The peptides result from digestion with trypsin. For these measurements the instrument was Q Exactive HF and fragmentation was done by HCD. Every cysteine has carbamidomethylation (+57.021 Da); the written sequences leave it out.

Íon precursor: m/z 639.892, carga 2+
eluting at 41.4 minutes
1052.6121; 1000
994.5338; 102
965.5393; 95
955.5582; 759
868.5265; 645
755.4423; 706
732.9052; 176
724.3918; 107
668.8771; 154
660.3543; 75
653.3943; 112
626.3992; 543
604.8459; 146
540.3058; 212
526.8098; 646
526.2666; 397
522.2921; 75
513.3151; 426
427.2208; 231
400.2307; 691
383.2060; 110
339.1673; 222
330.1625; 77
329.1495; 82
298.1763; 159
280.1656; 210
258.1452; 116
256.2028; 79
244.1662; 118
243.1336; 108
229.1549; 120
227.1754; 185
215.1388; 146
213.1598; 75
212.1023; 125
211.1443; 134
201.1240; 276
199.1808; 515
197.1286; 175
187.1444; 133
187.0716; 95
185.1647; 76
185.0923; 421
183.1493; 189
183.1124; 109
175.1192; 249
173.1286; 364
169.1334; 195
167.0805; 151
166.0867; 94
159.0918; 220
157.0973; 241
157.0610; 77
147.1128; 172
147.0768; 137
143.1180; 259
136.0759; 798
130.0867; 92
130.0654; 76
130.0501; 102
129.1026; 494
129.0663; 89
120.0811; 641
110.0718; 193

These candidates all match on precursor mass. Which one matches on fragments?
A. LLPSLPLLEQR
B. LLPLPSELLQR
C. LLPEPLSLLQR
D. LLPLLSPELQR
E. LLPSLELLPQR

It is E, LLPSLELLPQR.

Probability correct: 99%
Labelled peaks: 1052.6121 -> y9 | 955.5582 -> y8 | 755.4423 -> y6 | 400.2307 -> y3 | 526.8098 -> y9++ | 868.5265 -> y7 | 626.3992 -> y5 | 199.1808 -> a2 | 513.3151 -> y4 | 185.0923 -> internal PS | 173.1286 -> internal SL-CO | 201.1240 -> internal SL | 175.1192 -> y1 | 157.0973 -> internal PS-CO | 427.2208 -> internal PSLE | 540.3058 -> internal PSLEL | 280.1656 -> internal LPS-H2O | 183.1493 -> internal LP-CO | 227.1754 -> b2 | 298.1763 -> internal LPS | 167.0805 -> internal PS-H2O | 215.1388 -> internal LE-CO | 211.1443 -> internal LP | 653.3943 -> b6 | 383.2060 -> y3-NH3 | 183.1124 -> internal SL-H2O | 243.1336 -> internal LE